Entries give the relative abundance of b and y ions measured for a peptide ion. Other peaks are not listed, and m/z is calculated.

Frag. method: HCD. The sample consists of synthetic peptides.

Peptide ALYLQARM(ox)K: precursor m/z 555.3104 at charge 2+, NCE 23
147.113 8.58 [y1]
185.128 20.90 [b2]
294.148 5.33 [y2]
325.176 1.79 [y5++]
348.192 39.65 [b3]
381.718 12.87 [y6++]
450.249 7.46 [y3]
461.276 9.95 [b4]
463.250 100.00 [y7++]
482.258 1.67 [b8++]
519.792 20.17 [y8++]
521.286 22.46 [y4]
589.334 4.27 [b5]
649.345 41.67 [y5]
660.372 2.36 [b6]
762.429 33.59 [y6]
816.473 5.73 [b7]
925.492 28.86 [y7]
963.508 5.71 [b8]

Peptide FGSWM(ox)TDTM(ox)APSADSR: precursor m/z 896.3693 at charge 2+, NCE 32
175.119 7.81 [y1]
205.097 11.25 [b2]
262.151 85.06 [y2]
292.129 14.14 [b3]
377.178 12.41 [y3]
448.215 6.35 [y4]
476.214 1.10 [y9++]
535.247 10.06 [y5]
625.244 3.30 [b5]
632.300 100.00 [y6]
657.769 1.16 [y12++]
703.337 44.65 [y7]
726.292 1.43 [b6]
750.808 1.98 [y13++]
841.319 3.72 [b7]
850.372 14.17 [y8]
942.366 1.20 [b8]
951.420 24.77 [y9]
1066.447 18.66 [y10]
1089.402 0.95 [b9]
1167.495 31.25 [y11]
1314.530 10.89 [y12]
1500.609 0.57 [y13]

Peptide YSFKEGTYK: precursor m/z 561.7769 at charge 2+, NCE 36
147.113 57.08 [y1]
251.103 36.18 [b2]
310.176 34.74 [y2]
363.195 21.88 [y6++]
411.224 11.90 [y3]
436.729 23.66 [y7++]
468.245 55.96 [y4]
480.245 46.12 [y8++]
526.266 1.68 [b4]
597.288 100.00 [y5]
655.309 5.80 [b5]
712.330 1.59 [b6]
725.383 91.21 [y6]
813.378 16.17 [b7]
872.451 62.65 [y7]
959.483 72.75 [y8]
976.441 2.16 [b8]

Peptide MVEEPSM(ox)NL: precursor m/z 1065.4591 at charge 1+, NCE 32
231.116 9.30 [b2]
246.145 5.12 [y2]
360.159 11.79 [b3]
393.180 15.33 [y3]
480.212 12.29 [y4]
489.201 7.86 [b4]
577.265 100.00 [y5]
673.286 3.94 [b6]
706.308 3.92 [y6]

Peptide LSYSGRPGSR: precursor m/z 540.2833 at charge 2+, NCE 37
175.119 87.99 [y1]
201.123 72.46 [b2]
262.151 17.11 [y2]
315.178 17.87 [y6++]
358.694 12.59 [y7++]
416.225 100.00 [y4]
440.225 41.89 [y8++]
483.741 58.84 [y9++]
664.341 25.59 [b6]
716.380 14.22 [y7]
905.448 19.46 [b9]

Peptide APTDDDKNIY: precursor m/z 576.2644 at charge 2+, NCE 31
169.097 47.17 [b2]
182.081 79.98 [y1]
270.145 10.90 [b3]
295.165 26.49 [y2]
385.172 11.76 [b4]
409.208 1.56 [y3]
441.696 15.88 [y7++]
485.727 7.54 [b9++]
500.199 6.59 [b5]
537.303 5.98 [y4]
540.746 100.00 [y9++]
615.226 7.53 [b6]
652.330 7.69 [y5]
743.321 26.81 [b7]
767.357 10.70 [y6]
857.364 30.40 [b8]
882.384 20.31 [y7]
970.448 13.88 [b9]
983.432 32.62 [y8]
1080.484 3.45 [y9]

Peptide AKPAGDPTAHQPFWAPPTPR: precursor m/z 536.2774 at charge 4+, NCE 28
175.119 0.97 [y1]
200.139 10.96 [b2]
235.640 4.83 [y4++]
270.642 0.47 [b6++]
272.172 1.73 [y2]
284.166 100.00 [y5++]
319.169 0.28 [b7++]
319.685 2.93 [y6++]
368.229 0.36 [b4]
369.693 0.37 [b8++]
440.223 0.38 [b13+++]
470.272 47.78 [y4]
473.741 0.48 [b10++]
502.249 4.32 [b14+++]
502.593 2.74 [y13+++]
525.928 0.39 [b15+++]
534.785 0.49 [y9++]
534.944 0.43 [y14+++]
537.770 10.21 [b11++]
540.278 4.68 [b6]
567.325 82.62 [y5]
586.296 3.54 [b12++]
638.362 8.39 [y6]
648.323 4.17 [y18+++]
659.831 29.54 [b13++]
752.870 20.13 [b14++]
753.386 16.59 [y13++]
788.389 22.03 [b15++]
801.912 1.48 [y14++]
824.441 2.83 [y7]
923.455 0.48 [y17++]
946.474 0.63 [b10]
1068.562 1.07 [y9]
1074.533 2.59 [b11]

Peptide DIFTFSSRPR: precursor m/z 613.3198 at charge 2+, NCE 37
175.119 20.73 [y1]
229.118 80.76 [b2]
272.172 41.60 [y2]
301.672 4.16 [y5++]
375.206 13.93 [y6++]
376.187 17.18 [b3]
425.730 31.79 [y7++]
428.273 3.76 [y3]
477.234 11.83 [b4]
499.264 87.26 [y8++]
515.305 9.21 [y4]
555.806 100.00 [y9++]
602.337 32.25 [y5]
624.303 0.64 [b5]
749.405 34.81 [y6]
850.453 41.94 [y7]
954.468 10.27 [b8]
997.521 23.77 [y8]
1051.521 3.13 [b9]

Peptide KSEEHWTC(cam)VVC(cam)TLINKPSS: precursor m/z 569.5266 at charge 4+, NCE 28
106.050 21.39 [y1]
193.082 6.03 [y2]
290.135 27.15 [y3]
323.182 14.78 [y6++]
379.724 5.94 [y7++]
386.506 3.27 [b9+++]
418.230 17.76 [y4]
419.529 8.68 [b10+++]
510.263 3.04 [y9++]
529.722 30.52 [b8++]
532.273 83.30 [y5]
579.256 76.17 [b9++]
611.278 6.85 [b5]
628.790 72.71 [b10++]
645.357 100.00 [y6]
708.805 21.85 [b11++]
758.441 18.23 [y7]
759.329 41.58 [b12++]
815.871 13.89 [b13++]
859.488 9.50 [y8]
1019.519 5.38 [y9]